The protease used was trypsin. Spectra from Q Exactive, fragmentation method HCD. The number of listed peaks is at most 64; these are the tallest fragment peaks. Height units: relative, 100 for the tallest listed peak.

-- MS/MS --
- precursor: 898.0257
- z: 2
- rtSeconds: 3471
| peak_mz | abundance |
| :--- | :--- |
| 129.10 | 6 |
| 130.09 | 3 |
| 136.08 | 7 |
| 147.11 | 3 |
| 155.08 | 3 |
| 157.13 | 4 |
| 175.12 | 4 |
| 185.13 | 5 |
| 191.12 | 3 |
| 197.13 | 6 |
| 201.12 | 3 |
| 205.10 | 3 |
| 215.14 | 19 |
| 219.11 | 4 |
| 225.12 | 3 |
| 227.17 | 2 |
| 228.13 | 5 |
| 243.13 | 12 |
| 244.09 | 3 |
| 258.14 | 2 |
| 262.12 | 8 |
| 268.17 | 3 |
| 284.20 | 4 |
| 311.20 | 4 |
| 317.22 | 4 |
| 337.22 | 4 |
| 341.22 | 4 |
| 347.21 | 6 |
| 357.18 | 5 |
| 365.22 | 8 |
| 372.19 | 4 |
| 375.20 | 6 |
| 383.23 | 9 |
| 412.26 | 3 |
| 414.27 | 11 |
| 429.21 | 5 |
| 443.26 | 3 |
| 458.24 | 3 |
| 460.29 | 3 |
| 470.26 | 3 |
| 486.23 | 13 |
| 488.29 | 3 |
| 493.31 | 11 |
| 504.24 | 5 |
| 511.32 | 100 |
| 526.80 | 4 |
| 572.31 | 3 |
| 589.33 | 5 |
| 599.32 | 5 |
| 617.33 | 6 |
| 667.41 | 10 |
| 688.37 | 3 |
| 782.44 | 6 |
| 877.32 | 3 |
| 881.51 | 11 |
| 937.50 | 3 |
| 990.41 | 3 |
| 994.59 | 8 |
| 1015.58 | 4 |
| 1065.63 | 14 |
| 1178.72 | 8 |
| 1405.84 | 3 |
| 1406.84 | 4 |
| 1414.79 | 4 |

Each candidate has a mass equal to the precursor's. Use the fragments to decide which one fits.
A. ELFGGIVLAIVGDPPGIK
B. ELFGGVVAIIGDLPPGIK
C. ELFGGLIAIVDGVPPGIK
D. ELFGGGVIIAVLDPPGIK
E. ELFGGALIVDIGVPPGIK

C; ELFGGLIAIVDGVPPGIK.

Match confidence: 99%
What each peak is: 147.11 is y1, 317.22 is y3, 414.27 is y4, 511.32 is y5, 667.41 is y7, 782.44 is y8, 881.51 is y9, 994.59 is y10, 1065.63 is y11, 1178.72 is y12, 1405.84 is y15, 243.13 is b2, 504.24 is b5, 617.33 is b6, 129.10 is y1-H2O, 130.09 is y1-NH3, 225.12 is b2-H2O, 372.19 is b3-H2O, 429.21 is b4-H2O, 486.23 is b5-H2O, 599.32 is b6-H2O, 215.14 is a2, 589.33 is a6, 155.08 is int PG, 157.13 is int IA-CO, 185.13 is int IA, 197.13 is int VP, 205.10 is int FG, 227.17 is int LI, 228.13 is int GGL, 262.12 is int FGG, 268.17 is int PGI, 284.20 is int GLI, 341.22 is int GGLI, 365.22 is int PPGI, 375.20 is int LFGG, 1406.84 is y15 iso1